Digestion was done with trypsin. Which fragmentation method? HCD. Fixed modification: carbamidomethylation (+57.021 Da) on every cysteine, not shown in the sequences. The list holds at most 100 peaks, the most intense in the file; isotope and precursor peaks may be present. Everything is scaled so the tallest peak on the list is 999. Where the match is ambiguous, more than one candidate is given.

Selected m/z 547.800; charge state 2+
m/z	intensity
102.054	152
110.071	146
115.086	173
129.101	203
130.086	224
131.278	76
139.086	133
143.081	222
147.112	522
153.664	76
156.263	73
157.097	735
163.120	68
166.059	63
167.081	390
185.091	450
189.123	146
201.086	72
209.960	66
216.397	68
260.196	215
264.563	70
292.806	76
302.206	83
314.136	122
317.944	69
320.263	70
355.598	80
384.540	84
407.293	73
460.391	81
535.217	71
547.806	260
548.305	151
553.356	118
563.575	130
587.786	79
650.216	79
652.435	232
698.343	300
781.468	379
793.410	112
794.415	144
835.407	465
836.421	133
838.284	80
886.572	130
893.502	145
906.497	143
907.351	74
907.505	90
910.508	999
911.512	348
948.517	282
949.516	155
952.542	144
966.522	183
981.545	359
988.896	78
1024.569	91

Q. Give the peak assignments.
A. 147.112 y1 +K; 260.196 y2 +L; 553.356 y4 +RH; 781.468 y6 +EV; 910.508 y7 +E; 981.545 y8 +A; 185.091 b2 +(ac)-AA; 314.136 b3 +E; 698.343 b6 +EVR; 835.407 b7 +H; 129.101 y1-H2O; 130.086 y1-NH3; 167.081 b2-H2O; 157.097 a2; 201.086 internal AE; 102.054 imm E; 110.071 imm H; 911.512 y7 13C

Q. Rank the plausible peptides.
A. (ac)-AAEEVRHLK
Probability: 99%